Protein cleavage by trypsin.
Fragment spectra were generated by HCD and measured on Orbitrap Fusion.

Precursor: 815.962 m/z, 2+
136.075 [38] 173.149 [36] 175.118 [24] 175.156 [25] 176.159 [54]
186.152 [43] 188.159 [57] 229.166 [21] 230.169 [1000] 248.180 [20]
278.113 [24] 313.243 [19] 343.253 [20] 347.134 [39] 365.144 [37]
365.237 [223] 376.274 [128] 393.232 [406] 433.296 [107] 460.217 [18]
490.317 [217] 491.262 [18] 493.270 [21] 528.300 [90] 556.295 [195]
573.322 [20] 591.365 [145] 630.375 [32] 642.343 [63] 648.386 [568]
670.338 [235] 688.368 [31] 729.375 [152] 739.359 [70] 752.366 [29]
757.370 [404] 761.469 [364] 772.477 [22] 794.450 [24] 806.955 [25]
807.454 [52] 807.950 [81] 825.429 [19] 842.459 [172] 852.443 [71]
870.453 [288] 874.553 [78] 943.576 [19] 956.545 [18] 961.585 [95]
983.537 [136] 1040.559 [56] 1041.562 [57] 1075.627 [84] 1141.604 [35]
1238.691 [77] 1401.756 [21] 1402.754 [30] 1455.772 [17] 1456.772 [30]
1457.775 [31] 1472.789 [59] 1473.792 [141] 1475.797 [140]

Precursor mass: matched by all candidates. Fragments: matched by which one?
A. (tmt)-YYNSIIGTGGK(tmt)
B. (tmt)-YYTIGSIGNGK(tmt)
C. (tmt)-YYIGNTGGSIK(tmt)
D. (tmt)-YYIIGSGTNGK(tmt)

A, that is, (tmt)-YYNSIIGTGGK(tmt). The b and y ion matches total 18 for A, 6 for B, 5 for C and 8 for D.

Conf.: confident
Fragment annotation: 230.169 [whole tag]; 648.386 [y5]; 393.232 [b1]; 757.370 [b4]; 761.469 [y6]; 870.453 [b5]; 670.338 [b3]; 365.237 [a1]; 490.317 [y3]; 556.295 [b2]; 842.459 [a5]; 729.375 [a4]; 591.365 [y4]; 983.537 [b6]; 376.274 [y1]; 433.296 [y2]; 961.585 [y8]; 528.300 [a2]; 1075.627 [y9]; 807.950 [prec-NH3²⁺ isotope]; 874.553 [y7]; 1238.691 [y10]; 852.443 [b5-H2O]; 739.359 [b4-H2O]; 642.343 [a3]; 1041.562 [b7 isotope]; 1040.559 [b7]; 807.454 [prec-NH3²⁺]; 347.134 [internal YNS-H2O]; 136.075 [imm(Y)]; 365.144 [internal YNS]; 1141.604 [b8]; 630.375 [y5-H2O]; 806.955 [prec-H2O²⁺]; 278.113 [internal YN]; 943.576 [y8-H2O]